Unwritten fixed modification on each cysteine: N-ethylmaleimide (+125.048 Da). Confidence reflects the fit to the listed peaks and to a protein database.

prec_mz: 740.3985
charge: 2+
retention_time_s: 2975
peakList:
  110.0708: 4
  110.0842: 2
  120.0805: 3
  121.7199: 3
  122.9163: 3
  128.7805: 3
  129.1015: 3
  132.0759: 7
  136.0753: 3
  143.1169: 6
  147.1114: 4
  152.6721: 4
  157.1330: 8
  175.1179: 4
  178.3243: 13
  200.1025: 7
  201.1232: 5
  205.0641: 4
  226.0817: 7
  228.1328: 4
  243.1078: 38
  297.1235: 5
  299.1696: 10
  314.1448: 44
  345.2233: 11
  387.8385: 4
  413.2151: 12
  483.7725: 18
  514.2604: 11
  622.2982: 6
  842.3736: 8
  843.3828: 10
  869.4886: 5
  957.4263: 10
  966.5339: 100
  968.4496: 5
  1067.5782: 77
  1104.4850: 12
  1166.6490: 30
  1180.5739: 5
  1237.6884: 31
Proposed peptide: NQAVTPPVAAAN[Deamidated]GLR
Confidence in the match: very likely, 90%
Modified residues: deamidation on N12
Precursor mass error: -1.1 ppm
Explained intensity: 75%
Protein match: 60Kd inner membrane protein-domain containing protein (FGENESH: predicted gene_13.25, A0A0K3CL17)
Organism: Rhodotorula toruloides
Assigned peaks: y1 175.1179, int(QA) 200.1025, int(VT) 201.1232, b2-NH3 226.0817, b2 243.1078, int(QAV) 299.1696, b3 314.1448, y3 345.2233, b4 413.2151, y10²⁺ 483.7725, b5 514.2604, y9 869.4886, y10 966.5339, y11 1067.5782, y12 1166.6490, y13 1237.6884

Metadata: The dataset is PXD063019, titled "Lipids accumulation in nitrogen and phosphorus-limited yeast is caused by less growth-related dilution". The study covers Yarrowia lipolytica and Rhodotorula toruloides. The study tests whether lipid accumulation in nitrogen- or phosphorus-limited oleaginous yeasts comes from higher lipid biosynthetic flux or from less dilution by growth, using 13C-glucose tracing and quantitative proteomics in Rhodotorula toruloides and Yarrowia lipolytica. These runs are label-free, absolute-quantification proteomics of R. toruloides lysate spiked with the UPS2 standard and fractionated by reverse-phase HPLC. Conditions of this sample: strain: IFO0880; material: cells; method: label-free data-dependent acquisition, Orbitrap Fusion Lumos. Digestion: trypsin. The experiment used HCD for fragmentation.